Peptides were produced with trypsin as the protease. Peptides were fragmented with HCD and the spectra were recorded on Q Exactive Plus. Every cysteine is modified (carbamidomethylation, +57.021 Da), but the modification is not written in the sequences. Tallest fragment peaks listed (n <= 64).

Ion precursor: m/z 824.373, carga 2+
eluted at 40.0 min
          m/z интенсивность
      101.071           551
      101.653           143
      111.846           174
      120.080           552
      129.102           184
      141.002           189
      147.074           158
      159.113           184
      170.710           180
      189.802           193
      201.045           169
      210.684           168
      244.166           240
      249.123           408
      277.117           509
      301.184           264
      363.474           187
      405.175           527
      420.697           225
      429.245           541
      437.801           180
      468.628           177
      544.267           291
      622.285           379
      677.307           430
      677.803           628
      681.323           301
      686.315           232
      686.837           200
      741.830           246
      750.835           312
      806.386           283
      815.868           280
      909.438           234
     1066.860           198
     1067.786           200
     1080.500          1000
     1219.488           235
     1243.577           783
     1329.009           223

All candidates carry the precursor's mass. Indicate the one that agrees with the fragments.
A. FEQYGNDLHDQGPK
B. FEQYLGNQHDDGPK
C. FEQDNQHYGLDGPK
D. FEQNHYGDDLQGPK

Best fit: A

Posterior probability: 0.99
Fragment assignments:
101.071,immonium Q
120.080,immonium F
129.102,y1-H2O
244.166,y2
249.123,a2
277.117,b2
301.184,y3
405.175,b3
429.245,y4
544.267,y5
622.285,y11 2+
677.307,y12-H2O 2+
677.803,y12-NH3 2+
681.323,y6
686.315,y12 2+
741.830,y13-H2O 2+
750.835,y13 2+
815.868,prec-NH3 2+
909.438,y8
1080.500,y10
1219.488,b10
1243.577,y11